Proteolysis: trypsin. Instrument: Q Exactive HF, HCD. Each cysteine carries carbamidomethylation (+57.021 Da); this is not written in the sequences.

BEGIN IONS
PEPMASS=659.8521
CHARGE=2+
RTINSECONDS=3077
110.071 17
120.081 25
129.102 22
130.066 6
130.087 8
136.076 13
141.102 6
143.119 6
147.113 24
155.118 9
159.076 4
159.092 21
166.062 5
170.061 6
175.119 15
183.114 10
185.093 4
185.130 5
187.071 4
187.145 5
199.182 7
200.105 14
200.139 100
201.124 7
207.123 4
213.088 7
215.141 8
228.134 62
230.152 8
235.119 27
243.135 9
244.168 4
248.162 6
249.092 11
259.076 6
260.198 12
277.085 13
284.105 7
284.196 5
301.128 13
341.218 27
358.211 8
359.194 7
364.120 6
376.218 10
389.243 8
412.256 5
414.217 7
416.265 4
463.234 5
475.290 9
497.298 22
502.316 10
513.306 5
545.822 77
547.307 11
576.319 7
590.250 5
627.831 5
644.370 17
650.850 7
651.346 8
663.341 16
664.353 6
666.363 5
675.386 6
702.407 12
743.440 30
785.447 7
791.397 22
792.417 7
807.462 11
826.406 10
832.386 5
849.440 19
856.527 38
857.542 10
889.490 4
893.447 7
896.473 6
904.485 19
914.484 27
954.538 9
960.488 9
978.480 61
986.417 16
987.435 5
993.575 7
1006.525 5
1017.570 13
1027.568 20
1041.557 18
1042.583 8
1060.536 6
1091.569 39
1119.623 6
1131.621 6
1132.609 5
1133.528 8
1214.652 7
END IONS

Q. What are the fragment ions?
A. y1 +K (147.113), y2 +I (260.198), y3 +E (389.243), y6 +AEL (702.407), y7 +M[Oxidation] (849.440), y8 +E (978.480), y9 +I (1091.569), b2 +NL (228.134), b3 +I (341.218), y1-H2O (129.102), y1-NH3 (130.087), y8-CH4SO (914.484), y9-CH4SO (1027.568), a2 (200.139), p-H2O^2 (650.850), p-NH3^2 (651.346)

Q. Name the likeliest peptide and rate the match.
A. NLIEM[Oxidation]AELEIK [99%]

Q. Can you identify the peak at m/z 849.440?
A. The peak at m/z 849.440 is the ion y7, which here means the last 7 residues (MAELEIK), charge 1+.

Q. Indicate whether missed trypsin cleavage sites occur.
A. There are none.